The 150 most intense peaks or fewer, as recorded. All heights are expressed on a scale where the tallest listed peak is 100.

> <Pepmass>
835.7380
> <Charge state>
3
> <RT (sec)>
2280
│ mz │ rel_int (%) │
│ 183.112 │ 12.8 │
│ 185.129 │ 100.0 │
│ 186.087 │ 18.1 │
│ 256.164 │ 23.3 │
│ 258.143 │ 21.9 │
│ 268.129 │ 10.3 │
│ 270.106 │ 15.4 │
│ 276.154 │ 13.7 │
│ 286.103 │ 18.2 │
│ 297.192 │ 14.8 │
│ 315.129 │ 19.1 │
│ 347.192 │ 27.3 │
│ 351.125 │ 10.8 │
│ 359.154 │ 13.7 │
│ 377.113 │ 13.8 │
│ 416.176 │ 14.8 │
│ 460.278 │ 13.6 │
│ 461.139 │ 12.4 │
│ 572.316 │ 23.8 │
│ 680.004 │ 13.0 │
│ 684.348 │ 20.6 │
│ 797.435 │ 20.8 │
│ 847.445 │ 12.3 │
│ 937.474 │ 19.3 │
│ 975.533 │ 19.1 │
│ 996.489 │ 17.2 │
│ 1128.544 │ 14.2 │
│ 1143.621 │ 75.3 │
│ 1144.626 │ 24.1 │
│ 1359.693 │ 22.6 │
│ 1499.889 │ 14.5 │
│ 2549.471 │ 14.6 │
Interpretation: IAATDC[Carbamidomethyl]TGQEVTDPAKC[Carbamidomethyl]NLLAEK
Confidence: fairly high, 90%
Modifications: carbamidomethylation on C6 and carbamidomethylation on C17 | Formula: C103H173N29O39S2 | Theoretical neutral mass: 2504.1887 Da | Share of listed intensity explained: 73% | Protein: Alpha-2-HS-glycoprotein (Ahsg, P24090) | Position in protein: 203-225 | Precursor neutral mass: 2504.192 Da | Specificity: one end was not made by the enzyme
Explained peaks: b2 at 185.129 | internal-GQ at 186.087 | b3 at 256.164 | y2-18 at 258.143 | y2 at 276.154 | internal-PAK at 297.192 | internal-GQE at 315.129 | y3 at 347.192 | internal-TDC[Carbamidomethyl] at 377.113 | internal-TGQE at 416.176 | y4 at 460.278 | y10^2 at 572.316 | internal-PAKC[Carbamidomethyl]NL at 684.348 | y7 at 847.445 | y17^2 at 937.474 | y8 at 975.533 | y10 at 1143.621 | y10 M+1 at 1144.626 | y12 at 1359.693

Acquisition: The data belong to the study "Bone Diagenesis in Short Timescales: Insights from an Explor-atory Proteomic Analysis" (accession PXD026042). This one is from Rattus rattus. Conditions of this sample: material: limb bone; extract: acid-insoluble guanidine hydrochloride extract. For digestion, trypsin was used. Instrument for these spectra: Q Exactive HF.